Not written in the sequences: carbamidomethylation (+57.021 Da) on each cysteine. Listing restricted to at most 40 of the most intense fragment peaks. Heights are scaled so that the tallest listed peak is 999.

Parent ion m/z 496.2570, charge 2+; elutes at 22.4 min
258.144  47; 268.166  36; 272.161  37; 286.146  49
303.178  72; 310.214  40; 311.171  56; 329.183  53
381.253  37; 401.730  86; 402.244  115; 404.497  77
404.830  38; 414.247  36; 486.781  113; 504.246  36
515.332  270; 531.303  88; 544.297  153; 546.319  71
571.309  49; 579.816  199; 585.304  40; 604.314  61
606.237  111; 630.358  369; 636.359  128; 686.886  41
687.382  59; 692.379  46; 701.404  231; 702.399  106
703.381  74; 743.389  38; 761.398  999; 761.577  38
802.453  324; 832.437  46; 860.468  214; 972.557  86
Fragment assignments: [(303.178, "y2"), (402.244, "y3"), (515.332, "y4"), (630.358, "y5"), (761.398, "y6"), (860.468, "y7"), (743.389, "y6-H2O")]
Possible sequences: {"MVMDLVQR": "very strong"}
Modified residues: none | Theoretical neutral mass: 990.4991 Da | Explained intensity: 44% | Bonds covered: 6 of 7 | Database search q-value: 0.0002 | Residues the ladder does not order: Q7-R8

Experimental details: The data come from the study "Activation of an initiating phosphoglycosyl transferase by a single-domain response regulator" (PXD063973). The sample was sourced from Myxococcus xanthus DK 1622. Sample details: strain: DK1622 background; material: cells. Proteolysis was carried out with trypsin. Setup: Orbitrap Exploris 480, HCD.